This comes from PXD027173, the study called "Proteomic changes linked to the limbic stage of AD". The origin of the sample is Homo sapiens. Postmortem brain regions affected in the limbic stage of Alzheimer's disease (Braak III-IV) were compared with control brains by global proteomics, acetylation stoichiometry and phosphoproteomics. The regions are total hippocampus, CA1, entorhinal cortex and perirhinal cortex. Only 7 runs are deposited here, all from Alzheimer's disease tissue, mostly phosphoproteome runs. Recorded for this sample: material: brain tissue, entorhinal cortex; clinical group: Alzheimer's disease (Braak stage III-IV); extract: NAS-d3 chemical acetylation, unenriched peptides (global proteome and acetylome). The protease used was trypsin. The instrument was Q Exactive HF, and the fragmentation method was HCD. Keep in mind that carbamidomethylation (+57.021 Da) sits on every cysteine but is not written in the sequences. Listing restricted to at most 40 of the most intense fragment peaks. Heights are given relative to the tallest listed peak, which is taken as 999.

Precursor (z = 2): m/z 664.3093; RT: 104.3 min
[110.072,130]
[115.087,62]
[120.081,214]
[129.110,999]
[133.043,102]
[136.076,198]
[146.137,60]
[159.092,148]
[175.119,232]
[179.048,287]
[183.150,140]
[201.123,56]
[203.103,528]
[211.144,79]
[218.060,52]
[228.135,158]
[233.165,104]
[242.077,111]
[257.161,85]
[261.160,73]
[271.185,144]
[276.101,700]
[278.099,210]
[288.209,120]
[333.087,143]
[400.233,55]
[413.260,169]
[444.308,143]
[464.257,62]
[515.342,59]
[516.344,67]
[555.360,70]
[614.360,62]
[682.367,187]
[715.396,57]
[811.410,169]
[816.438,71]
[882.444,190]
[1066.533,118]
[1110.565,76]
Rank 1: GCDLAEGGFFVR
Confidence in the match: 99%
Modified residues: only the fixed ones | Calculated monoisotopic mass: 1326.6027 Da | Precursor error: +1.0 ppm | Matched intensity: 22% | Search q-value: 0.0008 | Organism: Homo sapiens
Explained peaks: 120.08 is Imm-F; 133.04 is Imm-C(cam); 175.12 is y1+; 218.06 is b2+; 257.16 is y2-NH3+; 333.09 is b3+; 682.37 is y6+; 811.41 is y7+; 882.44 is y8+; 1110.57 is y10+